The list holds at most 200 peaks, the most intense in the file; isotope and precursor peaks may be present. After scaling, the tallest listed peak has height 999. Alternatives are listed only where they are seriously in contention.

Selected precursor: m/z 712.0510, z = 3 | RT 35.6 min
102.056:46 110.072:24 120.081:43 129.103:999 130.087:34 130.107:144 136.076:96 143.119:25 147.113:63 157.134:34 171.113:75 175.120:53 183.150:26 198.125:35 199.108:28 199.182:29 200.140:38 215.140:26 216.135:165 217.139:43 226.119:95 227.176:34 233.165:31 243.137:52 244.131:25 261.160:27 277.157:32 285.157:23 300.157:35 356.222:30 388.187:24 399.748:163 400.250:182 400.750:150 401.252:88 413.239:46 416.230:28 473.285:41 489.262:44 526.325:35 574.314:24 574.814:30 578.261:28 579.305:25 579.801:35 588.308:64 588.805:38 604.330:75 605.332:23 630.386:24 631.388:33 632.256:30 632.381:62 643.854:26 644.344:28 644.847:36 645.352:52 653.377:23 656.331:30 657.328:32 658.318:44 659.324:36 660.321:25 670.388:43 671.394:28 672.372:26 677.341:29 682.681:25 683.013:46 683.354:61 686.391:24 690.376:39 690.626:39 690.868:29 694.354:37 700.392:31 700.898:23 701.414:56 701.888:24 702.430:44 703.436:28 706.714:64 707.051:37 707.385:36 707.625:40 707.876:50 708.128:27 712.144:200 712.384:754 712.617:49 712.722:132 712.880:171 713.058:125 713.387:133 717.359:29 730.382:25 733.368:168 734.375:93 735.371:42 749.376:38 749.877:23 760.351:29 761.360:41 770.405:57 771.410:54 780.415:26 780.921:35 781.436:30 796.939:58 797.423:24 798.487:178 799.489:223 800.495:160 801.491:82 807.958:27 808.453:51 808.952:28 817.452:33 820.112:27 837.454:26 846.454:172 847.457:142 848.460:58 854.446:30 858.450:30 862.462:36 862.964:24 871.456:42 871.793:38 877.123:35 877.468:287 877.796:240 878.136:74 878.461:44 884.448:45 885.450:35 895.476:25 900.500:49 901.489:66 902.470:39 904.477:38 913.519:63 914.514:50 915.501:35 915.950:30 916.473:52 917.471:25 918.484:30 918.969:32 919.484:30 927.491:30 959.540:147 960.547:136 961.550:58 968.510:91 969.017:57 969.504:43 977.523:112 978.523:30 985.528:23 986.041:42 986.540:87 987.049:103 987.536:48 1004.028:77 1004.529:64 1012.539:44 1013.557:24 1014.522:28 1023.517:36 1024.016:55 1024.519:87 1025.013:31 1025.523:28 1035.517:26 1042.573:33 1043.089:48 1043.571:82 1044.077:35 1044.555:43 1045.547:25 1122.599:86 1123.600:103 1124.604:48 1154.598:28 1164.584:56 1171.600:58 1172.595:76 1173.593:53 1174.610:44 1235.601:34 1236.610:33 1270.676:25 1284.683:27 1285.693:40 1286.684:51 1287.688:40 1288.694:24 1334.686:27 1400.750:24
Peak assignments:
ion	m/z
imm E	102.056
imm Y	136.076
y1	175.120
b2	200.140
y4	473.285
b11-H2O++	579.305
b11-NH3++	579.801
b11++	588.308
b11++ M+1	588.805
y5	604.330
y5 M+1	605.332
b12++	644.847
b12++ M+1	645.352
b7	657.328
y6	733.368
y6 M+1	734.375
b8	770.405
b8 M+1	771.410
y7	846.454
y7 M+1	847.457
y7 M+2	848.460
b16-NH3++	858.450
b9	884.448
b9 M+1	885.450
y16++	918.484
y8	959.540
y8 M+1	960.547
y8 M+2	961.550
b10	1012.539
y9	1122.599
y9 M+1	1123.600
y9 M+2	1124.604
b12-H2O	1270.676
Best hit: KAVEDGGLNKYLLEMANIR, probability 0.99
Mods: none
Chemical formula: C93H156N26O29S
Mass error: +2.8 ppm
Explained intensity: 17%
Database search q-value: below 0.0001

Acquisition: organism=Desulfofundulus sp. TPOSR. Conditions of this sample: strain: TPOSR (DSM 110707); genome: GCF_011393055.1; material: cells; treatment: lactate (20 mM) as electron donor; time: mid-exponential phase. Peptides were produced with trypsin as the protease. The instrument in this experiment was Orbitrap Exploris 480; ions were fragmented by HCD.